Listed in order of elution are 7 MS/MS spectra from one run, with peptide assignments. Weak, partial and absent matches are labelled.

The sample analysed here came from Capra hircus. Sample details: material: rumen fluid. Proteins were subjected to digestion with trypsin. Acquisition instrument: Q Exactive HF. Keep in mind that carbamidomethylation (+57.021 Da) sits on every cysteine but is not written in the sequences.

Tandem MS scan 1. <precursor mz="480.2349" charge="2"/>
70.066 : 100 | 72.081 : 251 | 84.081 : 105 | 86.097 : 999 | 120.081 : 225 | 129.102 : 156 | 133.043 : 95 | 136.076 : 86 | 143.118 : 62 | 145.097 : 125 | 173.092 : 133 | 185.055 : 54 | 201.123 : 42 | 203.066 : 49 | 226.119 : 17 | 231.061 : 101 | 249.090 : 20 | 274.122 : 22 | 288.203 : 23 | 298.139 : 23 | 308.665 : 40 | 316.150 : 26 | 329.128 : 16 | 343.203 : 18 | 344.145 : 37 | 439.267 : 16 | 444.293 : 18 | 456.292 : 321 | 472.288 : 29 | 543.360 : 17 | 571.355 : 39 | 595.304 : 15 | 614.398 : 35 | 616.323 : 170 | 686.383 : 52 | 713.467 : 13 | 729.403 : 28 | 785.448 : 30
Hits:
1. DDICPALR: 95%
Modified residues: only the fixed ones
Precursor error: +1.1 ppm
Precursor neutral mass: 958.455 Da
Peak assignments:
immonium P 70.066
immonium L/I 86.097
immonium C(cam) 133.043
a2 203.066
b2 231.061
IC internal 274.122
y2 288.203
y5^2 308.665
a3 316.150
CPA internal 329.128
b3 344.145
y4-NH3 439.267
y4 456.292
y5 616.323
y6 729.403

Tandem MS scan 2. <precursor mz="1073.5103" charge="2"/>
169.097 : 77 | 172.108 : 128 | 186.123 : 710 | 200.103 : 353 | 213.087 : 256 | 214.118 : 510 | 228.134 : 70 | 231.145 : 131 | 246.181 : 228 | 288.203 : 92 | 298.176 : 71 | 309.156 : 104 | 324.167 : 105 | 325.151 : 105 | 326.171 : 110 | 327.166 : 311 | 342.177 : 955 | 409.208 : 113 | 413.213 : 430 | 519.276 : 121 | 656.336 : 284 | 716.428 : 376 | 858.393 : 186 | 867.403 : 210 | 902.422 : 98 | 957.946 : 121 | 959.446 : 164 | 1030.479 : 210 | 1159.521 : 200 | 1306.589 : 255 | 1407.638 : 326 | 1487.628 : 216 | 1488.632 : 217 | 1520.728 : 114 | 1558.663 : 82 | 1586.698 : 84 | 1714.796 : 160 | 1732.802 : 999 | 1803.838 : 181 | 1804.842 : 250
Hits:
1. NVQAPDITFEATSDHSADVK as its M+1 isotope: 99%
Modified residues: none
Precursor neutral mass: 2145.006 Da (M+1 peak)
Peak assignments:
AP internal 169.097
QA-CO internal 172.108
a2 186.123
QA internal 200.103
PD internal 213.087
b2 214.118
VQ internal 228.134
y2 246.181
b3-H2O 324.167
b3-NH3 325.151
PDI internal 326.171
b3 342.177
b4 413.213
y5 519.276
y6 656.336
y8 858.393
y17^2 902.422
y18-NH3^2 957.946
y9 959.446
y10 1030.479
y11 1159.521
y12 1306.589
y13 1407.638
y14 1520.728
y16-H2O 1714.796
y16 1732.802
y17 1803.838
y17 M+1 1804.842

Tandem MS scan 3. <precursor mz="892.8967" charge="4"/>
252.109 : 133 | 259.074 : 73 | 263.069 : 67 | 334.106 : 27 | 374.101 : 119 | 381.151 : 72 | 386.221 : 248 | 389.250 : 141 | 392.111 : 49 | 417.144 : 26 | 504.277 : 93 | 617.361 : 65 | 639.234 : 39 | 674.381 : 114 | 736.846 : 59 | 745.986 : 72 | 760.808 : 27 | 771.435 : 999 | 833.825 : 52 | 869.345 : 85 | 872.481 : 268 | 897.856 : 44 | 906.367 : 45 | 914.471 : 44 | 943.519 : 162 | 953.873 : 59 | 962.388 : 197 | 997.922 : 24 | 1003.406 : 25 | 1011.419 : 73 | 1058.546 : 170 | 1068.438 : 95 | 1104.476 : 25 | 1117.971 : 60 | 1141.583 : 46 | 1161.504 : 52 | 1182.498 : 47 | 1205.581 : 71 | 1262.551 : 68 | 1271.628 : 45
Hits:
1. NHEEEM(+31.99)KEFSNQMAGQVNVEM(+15.99)DATPGIDLTR: 45%
2. NHEEEMKEFSNQM(+31.99)AGQVNVEM(+15.99)DATPGIDLTR: 40%
3. something else: 15%
Precursor neutral mass: 3567.558 Da
Peak assignments (best match):
b2 252.109
M(+15.99)D internal 263.069
M(+15.99)DA internal 334.106
EM(+15.99)D-H2O internal 374.101
b3 381.151
y7^2 386.221
y3 389.250
EM(+15.99)D internal 392.111
y4 504.277
y5 617.361
b5 639.234
y6 674.381
y7 771.435
b13^2 833.825
b14^2 869.345
y8 872.481
b15^2 897.856
y9 943.519
b17^2 1011.419
y10 1058.546
b18^2 1068.438
b19^2 1117.971
y11-CH4SO 1141.583
b20^2 1182.498
y11 1205.581

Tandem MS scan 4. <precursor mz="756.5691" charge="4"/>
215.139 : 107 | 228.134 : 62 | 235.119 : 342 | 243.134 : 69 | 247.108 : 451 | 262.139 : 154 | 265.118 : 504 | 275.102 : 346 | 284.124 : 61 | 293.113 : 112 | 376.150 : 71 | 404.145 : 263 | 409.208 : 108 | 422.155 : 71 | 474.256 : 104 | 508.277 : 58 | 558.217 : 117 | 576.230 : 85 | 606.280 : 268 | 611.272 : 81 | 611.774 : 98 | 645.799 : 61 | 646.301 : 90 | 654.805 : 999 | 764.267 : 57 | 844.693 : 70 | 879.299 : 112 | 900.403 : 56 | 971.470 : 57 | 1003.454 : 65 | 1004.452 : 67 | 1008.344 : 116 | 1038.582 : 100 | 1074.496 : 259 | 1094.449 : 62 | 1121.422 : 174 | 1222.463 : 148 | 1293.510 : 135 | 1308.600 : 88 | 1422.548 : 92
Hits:
1. EYEATLEDCCAKEDPHACYATVFDK as its M+1 isotope: 90%
Modified residues: only the fixed ones
Precursor neutral mass: 3022.247 Da (M+1 peak)
Peak assignments:
TL internal 215.139
PH internal 235.119
LE internal 243.134
y2 262.139
a2 265.118
b2-H2O 275.102
b2 293.113
b3-H2O 404.145
y3 409.208
b3 422.155
y4 508.277
b5-H2O 576.230
y10^2 606.280
y11-H2O^2 645.799
y11-H2O^2 M+1 646.301
y11^2 654.805
y8 1003.454
y8 M+1 1004.452
y9 1074.496
y11 1308.600

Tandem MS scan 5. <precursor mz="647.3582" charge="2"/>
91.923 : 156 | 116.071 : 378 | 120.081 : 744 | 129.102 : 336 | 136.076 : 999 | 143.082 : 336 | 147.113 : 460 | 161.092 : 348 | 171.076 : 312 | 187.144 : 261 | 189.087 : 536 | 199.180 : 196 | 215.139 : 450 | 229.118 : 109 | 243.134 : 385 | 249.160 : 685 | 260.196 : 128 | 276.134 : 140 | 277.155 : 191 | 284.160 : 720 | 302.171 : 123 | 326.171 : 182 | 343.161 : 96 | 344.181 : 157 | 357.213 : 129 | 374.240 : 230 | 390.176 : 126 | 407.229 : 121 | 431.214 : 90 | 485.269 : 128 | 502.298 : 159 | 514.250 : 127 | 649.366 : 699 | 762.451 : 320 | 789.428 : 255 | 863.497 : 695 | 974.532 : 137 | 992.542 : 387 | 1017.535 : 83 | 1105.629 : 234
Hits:
1. STLETIFQNLK: 99%
Modified residues: none
Precursor error: +3.3 ppm
Precursor neutral mass: 1292.702 Da
Peak assignments:
immonium F 120.081
y1-H2O 129.102
y1 147.113
a2 161.092
b2-H2O 171.076
TL-CO internal 187.144
b2 189.087
TL internal 215.139
LE internal 243.134
y2 260.196
FQ internal 276.134
b3-H2O 284.160
b3 302.171
TLE-H2O internal 326.171
TLE internal 344.181
y3-NH3 357.213
y3 374.240
FQN internal 390.176
b4 431.214
y4-NH3 485.269
y4 502.298
b5-H2O 514.250
y5 649.366
y6 762.451
y7 863.497
y8-H2O 974.532
y8 992.542
y9 1105.629

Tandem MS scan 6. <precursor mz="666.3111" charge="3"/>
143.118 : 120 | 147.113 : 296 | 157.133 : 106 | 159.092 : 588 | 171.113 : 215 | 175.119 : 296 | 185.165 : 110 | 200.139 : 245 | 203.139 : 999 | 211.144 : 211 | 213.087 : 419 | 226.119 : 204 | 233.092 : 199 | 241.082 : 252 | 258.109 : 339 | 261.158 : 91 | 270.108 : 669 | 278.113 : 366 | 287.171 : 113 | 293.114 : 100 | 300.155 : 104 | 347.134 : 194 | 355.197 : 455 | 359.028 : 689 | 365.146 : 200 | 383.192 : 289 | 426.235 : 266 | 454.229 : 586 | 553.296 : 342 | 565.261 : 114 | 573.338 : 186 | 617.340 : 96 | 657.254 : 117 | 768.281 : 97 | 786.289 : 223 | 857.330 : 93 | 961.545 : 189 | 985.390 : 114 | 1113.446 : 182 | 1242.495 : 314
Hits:
1. YNSYEEAQQEPDGLAVLA: 99%
Modified residues: none
Precursor error: +2.7 ppm
Precursor neutral mass: 1995.911 Da
Peak assignments:
y2 203.139
PDG internal 270.108
b2 278.113
b3-H2O 347.134
b3 365.146
PDGL internal 383.192
PDGLA internal 454.229
PDGLAV internal 553.296
b5 657.254
b6-H2O 768.281
b6 786.289
b7 857.330
b8 985.390
b9 1113.446
b10 1242.495

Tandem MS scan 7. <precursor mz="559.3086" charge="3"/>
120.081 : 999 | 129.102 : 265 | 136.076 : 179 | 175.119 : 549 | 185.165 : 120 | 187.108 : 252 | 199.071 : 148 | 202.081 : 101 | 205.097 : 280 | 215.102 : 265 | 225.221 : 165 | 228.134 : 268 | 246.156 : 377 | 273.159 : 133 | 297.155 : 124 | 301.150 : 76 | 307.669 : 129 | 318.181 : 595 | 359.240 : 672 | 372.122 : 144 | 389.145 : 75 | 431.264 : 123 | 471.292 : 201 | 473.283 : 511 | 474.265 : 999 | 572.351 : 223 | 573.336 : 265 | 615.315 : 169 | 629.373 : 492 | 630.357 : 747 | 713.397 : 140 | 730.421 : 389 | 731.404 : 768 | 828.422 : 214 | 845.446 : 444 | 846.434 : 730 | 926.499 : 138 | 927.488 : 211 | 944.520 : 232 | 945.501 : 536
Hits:
1. FGLLNSVVDTGVNLAR as its M+1 isotope: 60%
2. FGLLNSVVDTGVN(+0.98)LAR: 15%
3. something else: 25%
Precursor neutral mass: 1674.904 Da (M+1 peak)
Peak assignments (best match):
immonium F 120.081
y1 175.119
SV internal 187.108
NS internal 202.081
b2 205.097
VD internal 215.102
LN internal 228.134
y2 246.156
NSV internal 301.150
b3 318.181
y3 359.240
b4 431.264
y4 473.283
y5 572.351
b6-NH3 615.315
y6 629.373
b7-H2O 713.397
y7 730.421
b7 731.404
y8-NH3 828.422
y8 845.446
y9-H2O 926.499
b9-H2O 927.488
y9 944.520
b9 945.501